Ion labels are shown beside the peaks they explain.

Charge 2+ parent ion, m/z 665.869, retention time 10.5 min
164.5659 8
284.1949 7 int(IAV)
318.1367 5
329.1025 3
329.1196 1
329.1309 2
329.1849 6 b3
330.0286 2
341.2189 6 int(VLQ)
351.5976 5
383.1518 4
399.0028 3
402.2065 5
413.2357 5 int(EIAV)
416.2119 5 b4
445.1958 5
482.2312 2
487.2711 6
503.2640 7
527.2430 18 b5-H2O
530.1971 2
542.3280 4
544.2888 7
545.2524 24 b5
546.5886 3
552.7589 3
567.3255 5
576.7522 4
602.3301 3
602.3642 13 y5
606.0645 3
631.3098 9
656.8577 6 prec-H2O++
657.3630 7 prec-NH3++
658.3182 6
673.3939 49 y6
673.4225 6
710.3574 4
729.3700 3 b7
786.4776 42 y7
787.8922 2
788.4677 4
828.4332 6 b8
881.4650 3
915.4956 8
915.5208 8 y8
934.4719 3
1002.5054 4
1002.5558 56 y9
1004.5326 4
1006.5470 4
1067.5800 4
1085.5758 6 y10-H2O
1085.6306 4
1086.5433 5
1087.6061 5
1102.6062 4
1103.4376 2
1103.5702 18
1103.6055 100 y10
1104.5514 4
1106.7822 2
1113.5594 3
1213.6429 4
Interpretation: (+57.02)-AVTSEIAVLQSR
Reliability: 0.75

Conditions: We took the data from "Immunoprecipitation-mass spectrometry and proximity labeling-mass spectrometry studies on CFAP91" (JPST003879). Species of origin: Mus musculus. The sample: method: nanoLC-MS/MS, timsTOF Pro. enzyme=trypsin.